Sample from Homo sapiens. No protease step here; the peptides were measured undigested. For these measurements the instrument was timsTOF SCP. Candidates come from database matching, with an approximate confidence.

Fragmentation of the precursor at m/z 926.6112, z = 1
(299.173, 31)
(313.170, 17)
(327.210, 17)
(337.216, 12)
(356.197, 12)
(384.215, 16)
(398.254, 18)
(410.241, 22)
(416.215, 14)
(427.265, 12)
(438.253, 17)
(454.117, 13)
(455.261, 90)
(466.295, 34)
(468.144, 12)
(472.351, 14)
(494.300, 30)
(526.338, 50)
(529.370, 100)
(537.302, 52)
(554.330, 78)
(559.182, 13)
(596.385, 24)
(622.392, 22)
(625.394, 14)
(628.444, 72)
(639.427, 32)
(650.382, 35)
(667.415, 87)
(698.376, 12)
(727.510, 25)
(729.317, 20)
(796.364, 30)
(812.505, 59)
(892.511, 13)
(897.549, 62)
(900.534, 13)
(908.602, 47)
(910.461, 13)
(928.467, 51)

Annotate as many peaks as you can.
472.35 y4 | 529.37 y5 | 628.44 y6 | 727.51 y7 | 299.17 b3 | 455.26 b5 | 554.33 b6 | 667.42 b7 | 537.30 b6-NH3 | 650.38 b7-NH3 | 427.27 a5 | 526.34 a6 | 639.43 a7 | 908.60 precursor-H2O

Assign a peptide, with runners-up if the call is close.
AQVVGVLKI - very high, 99%

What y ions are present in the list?
y4, y5, y6 and y7.

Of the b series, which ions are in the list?
b3, b5, b6 and b7.